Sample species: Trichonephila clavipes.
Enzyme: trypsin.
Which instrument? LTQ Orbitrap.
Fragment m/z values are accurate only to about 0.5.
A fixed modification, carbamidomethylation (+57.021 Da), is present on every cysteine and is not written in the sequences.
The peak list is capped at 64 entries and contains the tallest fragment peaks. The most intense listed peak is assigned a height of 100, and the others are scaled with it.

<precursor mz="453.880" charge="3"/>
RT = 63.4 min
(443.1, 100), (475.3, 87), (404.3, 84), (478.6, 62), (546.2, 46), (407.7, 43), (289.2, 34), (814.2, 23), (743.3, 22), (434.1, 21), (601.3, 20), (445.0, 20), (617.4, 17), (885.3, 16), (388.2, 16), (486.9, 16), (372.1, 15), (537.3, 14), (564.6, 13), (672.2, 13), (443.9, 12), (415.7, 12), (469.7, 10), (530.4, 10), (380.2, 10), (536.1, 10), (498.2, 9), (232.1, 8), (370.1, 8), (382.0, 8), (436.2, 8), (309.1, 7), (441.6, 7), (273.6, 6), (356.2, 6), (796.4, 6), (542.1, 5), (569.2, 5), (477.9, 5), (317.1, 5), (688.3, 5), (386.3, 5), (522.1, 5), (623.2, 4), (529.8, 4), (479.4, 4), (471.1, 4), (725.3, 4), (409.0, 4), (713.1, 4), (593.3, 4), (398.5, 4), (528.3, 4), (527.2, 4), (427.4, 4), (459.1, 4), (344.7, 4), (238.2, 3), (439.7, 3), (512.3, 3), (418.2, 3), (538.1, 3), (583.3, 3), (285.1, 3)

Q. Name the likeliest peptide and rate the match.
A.
- GGDSAAAAAAAAADGGR (prob. 99%)

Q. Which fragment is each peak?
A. y2 (232.1); y3 (289.2); y4 (404.3); y5 (475.3); y6 (546.2); y7 (617.4); y8 (688.3); y8(2+) (344.7); y9(2+) (380.2); y10(2+) (415.7); y12(2+) (486.9); b4 (317.1); b5 (388.2); b6 (459.1); b7 (530.4); b8 (601.3); b9 (672.2); b10 (743.3); b10(2+) (372.1); b11 (814.2); b11(2+) (407.7); b12 (885.3); b12(2+) (443.1); b13(2+) (478.6); b14(2+) (536.1); y4-H2O (386.3); b5-H2O (370.1); b7-H2O (512.3); b13-H2O(2+) (469.7)